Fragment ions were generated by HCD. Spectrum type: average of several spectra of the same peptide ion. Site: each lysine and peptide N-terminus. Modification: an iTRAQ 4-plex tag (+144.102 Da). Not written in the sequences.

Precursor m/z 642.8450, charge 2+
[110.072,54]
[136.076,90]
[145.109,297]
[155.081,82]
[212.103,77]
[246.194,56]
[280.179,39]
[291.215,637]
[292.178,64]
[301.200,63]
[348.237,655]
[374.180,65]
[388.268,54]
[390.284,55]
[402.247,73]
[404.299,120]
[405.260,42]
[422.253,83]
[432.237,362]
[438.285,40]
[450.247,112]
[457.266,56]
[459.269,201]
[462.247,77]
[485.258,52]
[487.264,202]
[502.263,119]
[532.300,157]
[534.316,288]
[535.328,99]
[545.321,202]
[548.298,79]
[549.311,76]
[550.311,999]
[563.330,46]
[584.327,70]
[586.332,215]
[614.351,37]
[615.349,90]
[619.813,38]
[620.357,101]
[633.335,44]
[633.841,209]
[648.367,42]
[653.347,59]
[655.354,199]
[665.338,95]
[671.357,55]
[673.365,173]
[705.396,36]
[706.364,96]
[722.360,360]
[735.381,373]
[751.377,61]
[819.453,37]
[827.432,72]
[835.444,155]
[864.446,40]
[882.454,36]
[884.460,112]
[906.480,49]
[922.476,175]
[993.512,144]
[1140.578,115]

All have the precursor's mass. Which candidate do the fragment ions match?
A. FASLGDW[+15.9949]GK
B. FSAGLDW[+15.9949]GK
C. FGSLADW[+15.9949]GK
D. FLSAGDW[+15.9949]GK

Answer: A
For the b and y ions, the match counts are 13 for A, 11 for B, 9 for C and 11 for D.

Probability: 0.99
Assignments:
- whole tag, 145.109
- y1, 291.215
- b1, 292.178
- y2, 348.237
- a3, 422.253
- b3-H2O, 432.237
- b3, 450.247
- y3-H2O, 532.300
- b4-H2O, 545.321
- y3, 550.311
- b4, 563.330
- b5, 620.357
- parent-H2O++, 633.841
- y4, 665.338
- y5, 722.360
- b6, 735.381
- y6, 835.444
- y7, 922.476
- y8, 993.512